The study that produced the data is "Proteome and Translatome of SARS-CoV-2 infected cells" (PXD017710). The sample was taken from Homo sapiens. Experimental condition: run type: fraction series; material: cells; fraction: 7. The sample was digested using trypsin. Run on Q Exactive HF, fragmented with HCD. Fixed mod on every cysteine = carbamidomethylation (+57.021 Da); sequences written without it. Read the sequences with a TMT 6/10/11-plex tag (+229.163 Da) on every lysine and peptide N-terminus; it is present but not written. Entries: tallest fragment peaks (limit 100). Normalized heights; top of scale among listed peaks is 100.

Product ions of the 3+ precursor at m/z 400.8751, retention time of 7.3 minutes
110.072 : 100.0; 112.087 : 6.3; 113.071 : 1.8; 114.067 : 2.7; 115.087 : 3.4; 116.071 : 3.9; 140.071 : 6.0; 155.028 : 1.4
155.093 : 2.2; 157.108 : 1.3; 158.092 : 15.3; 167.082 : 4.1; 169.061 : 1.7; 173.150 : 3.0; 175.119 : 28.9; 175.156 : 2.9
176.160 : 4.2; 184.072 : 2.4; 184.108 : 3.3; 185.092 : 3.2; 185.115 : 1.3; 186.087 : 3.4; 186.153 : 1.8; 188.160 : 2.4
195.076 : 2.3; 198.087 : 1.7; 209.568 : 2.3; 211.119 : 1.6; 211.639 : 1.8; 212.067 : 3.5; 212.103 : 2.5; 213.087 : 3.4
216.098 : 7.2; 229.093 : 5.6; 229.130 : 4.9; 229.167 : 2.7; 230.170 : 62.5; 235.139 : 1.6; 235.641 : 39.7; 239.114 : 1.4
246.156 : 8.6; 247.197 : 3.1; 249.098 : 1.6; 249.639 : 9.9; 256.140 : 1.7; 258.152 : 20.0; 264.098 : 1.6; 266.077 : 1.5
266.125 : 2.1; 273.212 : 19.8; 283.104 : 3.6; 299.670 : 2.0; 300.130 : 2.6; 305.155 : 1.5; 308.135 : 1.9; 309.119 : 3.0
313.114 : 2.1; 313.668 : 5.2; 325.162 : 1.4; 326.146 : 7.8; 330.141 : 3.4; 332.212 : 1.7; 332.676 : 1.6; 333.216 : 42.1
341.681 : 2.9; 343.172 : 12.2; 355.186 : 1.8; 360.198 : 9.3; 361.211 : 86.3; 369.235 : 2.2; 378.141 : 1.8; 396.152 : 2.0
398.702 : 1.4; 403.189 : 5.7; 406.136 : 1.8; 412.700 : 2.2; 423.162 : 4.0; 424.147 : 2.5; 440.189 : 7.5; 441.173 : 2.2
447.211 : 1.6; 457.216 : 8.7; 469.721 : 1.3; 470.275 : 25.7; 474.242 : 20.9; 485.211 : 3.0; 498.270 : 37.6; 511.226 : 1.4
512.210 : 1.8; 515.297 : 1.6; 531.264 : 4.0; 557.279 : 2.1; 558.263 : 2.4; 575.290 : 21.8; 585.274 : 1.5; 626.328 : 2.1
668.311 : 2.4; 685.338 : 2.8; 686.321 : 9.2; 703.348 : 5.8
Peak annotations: immonium H at 110.072, immonium R-17 at 112.087, y1-18 at 157.108, y1-17 at 158.092, y1 at 175.119, int NA at 186.087, int TN-18 at 198.087, int TN at 216.098, int NN at 229.093, y2-17 at 229.130, cleaved tag at 230.170, y2 at 246.156, b2(2+) at 249.639, int HQ at 266.125, int NNA at 300.130, b3-17(2+) at 305.155, b3(2+) at 313.668, int TNN at 330.141, a1 at 333.216, y3-17 at 343.172, b4-18(2+) at 355.186, y3 at 360.198, b1 at 361.211, b5-17(2+) at 412.700, y4-17 at 457.216, b6-17(2+) at 469.721, a2 at 470.275, y4 at 474.242, b2 at 498.270, y5-18 at 557.279, y5-17 at 558.263, y5 at 575.290, b3 at 626.328, y6-18 at 685.338, y6-17 at 686.321, y6 at 703.348
Suggested sequence: MHQTNNAR - near certain
Mods: only the fixed ones
Theoretical neutral mass: 1199.6032 Da
Taxon: Homo sapiens
Neutral mass: 1199.603 Da
Order not fixed by the main ion series: none